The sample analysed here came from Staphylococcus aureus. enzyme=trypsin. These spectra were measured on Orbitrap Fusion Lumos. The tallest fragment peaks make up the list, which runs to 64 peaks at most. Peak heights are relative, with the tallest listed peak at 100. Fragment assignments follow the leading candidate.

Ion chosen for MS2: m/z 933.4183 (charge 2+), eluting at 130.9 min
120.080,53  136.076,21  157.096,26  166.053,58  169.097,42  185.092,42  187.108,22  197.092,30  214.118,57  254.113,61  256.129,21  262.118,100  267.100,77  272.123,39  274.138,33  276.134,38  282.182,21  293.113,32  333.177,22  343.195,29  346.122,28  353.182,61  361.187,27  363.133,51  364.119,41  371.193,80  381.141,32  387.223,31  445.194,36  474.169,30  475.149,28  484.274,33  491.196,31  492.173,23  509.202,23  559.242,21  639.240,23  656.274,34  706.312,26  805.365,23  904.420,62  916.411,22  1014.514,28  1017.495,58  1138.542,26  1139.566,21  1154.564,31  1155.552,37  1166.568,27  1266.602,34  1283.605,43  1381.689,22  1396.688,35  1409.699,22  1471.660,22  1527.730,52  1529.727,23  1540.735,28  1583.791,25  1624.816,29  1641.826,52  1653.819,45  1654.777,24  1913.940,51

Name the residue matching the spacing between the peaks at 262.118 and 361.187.
It works out to 99.069, which fits valine (V) (residue mass 99.068).

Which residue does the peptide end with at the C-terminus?
Methionine, M.

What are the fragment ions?
120.08 F immonium, 136.08 Y immonium, 166.05 y1, 262.12 b2, 267.10 y2, 346.12 int(SEE), 361.19 b3, 363.13 y3-18, 364.12 y3-17, 381.14 y3, 445.19 int(VSEE), 491.20 y4-18, 492.17 y4-17, 509.20 y4, 559.24 b5-18, 639.24 y5-17, 656.27 y5, 706.31 b6, 805.37 b7

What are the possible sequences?
FNVSEEVYEIFQNTM[Oxidation] (99%)

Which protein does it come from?
Transketolase (tkt, P66962), residues 285 to 299.

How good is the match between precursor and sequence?
The error is +1.7 ppm, given a calculated m/z of 933.4167.

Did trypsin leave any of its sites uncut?
None.